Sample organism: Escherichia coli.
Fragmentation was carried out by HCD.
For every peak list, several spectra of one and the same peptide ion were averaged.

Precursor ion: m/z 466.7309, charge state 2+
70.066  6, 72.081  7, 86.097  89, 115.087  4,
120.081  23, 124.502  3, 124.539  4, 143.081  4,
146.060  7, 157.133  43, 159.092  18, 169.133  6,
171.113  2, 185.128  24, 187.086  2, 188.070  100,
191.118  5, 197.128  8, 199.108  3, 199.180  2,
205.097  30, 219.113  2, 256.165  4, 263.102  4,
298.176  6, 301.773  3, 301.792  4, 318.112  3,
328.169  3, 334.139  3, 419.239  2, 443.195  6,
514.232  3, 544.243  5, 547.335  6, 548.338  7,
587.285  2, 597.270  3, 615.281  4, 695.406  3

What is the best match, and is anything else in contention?
1. TPVMDALW - 99%

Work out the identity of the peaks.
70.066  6 P immonium, 72.081  7 V immonium, 86.097  89 L/I immonium, 115.087  4 unknown,
120.081  23 unknown, 124.502  3 unknown, 124.539  4 unknown, 143.081  4 unknown,
146.060  7 unknown, 157.133  43 unknown, 159.092  18 W immonium, 169.133  6 unknown,
171.113  2 a2+, 185.128  24 unknown, 187.086  2 y1-H2O+, 188.070  100 unknown,
191.118  5 unknown, 197.128  8 unknown, 199.108  3 b2+, 199.180  2 unknown,
205.097  30 y1+, 219.113  2 unknown, 256.165  4 unknown, 263.102  4 unknown,
298.176  6 b3+, 301.773  3 unknown, 301.792  4 unknown, 318.112  3 MDA internal,
328.169  3 PVM internal, 334.139  3 unknown, 419.239  2 unknown, 443.195  6 PVMD internal,
514.232  3 PVMDA internal, 544.243  5 b5+, 547.335  6 unknown, 548.338  7 unknown,
587.285  2 a6+, 597.270  3 b6-H2O+, 615.281  4 b6+, 695.406  3 unknown

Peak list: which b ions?
b2, b3, b5 and b6.

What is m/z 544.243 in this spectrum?
At m/z 544.243 the ion is b5+, which denotes the first 5 residues (TPVMD), charge 1+.

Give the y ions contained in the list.
y1.

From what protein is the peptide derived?
2,3-bisphosphoglycerate-independent phosphoglycerate mutase (gpmI, P37689), residues 32 to 39.